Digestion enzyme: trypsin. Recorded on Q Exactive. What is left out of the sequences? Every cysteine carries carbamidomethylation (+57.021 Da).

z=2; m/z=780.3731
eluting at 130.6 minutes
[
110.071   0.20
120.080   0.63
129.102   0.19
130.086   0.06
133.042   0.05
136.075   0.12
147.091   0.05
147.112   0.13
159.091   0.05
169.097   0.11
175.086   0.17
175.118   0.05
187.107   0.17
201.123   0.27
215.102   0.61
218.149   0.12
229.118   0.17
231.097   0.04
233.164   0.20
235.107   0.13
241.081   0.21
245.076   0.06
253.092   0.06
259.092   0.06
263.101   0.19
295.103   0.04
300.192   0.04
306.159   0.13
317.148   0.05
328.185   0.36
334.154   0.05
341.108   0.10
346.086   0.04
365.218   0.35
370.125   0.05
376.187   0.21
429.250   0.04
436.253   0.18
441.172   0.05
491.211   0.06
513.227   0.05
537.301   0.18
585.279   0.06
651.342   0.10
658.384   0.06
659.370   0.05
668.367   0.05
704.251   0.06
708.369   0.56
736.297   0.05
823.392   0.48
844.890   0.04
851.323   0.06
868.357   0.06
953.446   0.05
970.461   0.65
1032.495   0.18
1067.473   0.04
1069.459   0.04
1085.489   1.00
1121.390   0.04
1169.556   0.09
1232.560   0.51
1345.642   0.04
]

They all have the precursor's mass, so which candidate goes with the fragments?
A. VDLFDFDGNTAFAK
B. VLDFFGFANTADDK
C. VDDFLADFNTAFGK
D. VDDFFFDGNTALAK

Final answer: A, VDLFDFDGNTAFAK. b and y ion matches: 14 for A, 4 for B, 4 for C and 4 for D.

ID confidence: 99%
Peak annotations: 1085.489 (y(10)), 970.461 (y(9)), 120.080 (imm(F)), 215.102 (b(2)), 708.369 (y(7)), 1232.560 (y(11)), 823.392 (y(8)), 328.185 (b(3)), 365.218 (y(3)), 201.123 (y(2)-NH3), 376.187 (internal-DLF), 129.102 (y(1)-H2O), 263.101 (internal-FD), 537.301 (y(5)), 436.253 (y(4)), 229.118 (internal-DL), 187.107 (a(2)), 235.107 (internal-FD-CO), 147.112 (y(1)), 218.149 (y(2)), 651.342 (y(6)), 491.211 (internal-DLFD), 130.086 (y(1)-NH3), 1345.642 (y(12)), 300.192 (a(3)), 1067.473 (y(10)-H2O)